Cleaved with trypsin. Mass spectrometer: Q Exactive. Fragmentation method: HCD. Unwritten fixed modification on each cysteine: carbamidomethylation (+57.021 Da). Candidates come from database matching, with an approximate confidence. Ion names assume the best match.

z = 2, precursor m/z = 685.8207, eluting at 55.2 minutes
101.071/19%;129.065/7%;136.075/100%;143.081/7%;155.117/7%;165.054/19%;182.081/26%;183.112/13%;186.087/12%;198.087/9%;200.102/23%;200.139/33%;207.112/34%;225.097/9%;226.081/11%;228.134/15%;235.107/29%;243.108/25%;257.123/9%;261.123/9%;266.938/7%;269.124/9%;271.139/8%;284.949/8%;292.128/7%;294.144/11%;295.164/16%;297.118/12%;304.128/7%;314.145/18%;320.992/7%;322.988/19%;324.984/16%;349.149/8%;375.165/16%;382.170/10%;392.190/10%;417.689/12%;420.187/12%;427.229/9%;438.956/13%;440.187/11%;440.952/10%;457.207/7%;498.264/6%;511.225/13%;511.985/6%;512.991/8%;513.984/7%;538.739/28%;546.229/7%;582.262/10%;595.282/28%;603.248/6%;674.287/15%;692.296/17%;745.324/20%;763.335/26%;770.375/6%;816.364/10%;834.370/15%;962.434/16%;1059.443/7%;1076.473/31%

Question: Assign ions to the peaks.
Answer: 136.075 is imm Y; 207.112 is a2+; 200.139 is int. NL-CO; 1076.473 is b13+; 235.107 is b2+; 763.335 is b10+; 182.081 is y1+; 243.108 is int. QN; 200.102 is int. AQ; 745.324 is b10-H2O+; 101.071 is imm Q; 314.145 is int. AQN; 692.296 is b9+; 295.164 is y2+; 962.434 is b12+; 674.287 is b9-H2O+; 834.370 is b11+; 228.134 is int. NL; 186.087 is int. AGG; 420.187 is b5+; 816.364 is b11-H2O+; 392.190 is a5+; 257.123 is int. AGGA; 427.229 is int. AQNL; 271.139 is int. AAQ; 349.149 is b4+; 129.065 is int. AG; 143.081 is int. AA; 546.229 is b7-H2O+; 292.128 is b3+; 1059.443 is b13-NH3+; 603.248 is b8-H2O+

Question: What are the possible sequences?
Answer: YAGGAGSGAAAQNLY
Certainty: confident

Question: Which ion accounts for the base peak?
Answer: The ion imm Y accounts for m/z 136.075: the immonium ion of tyrosine.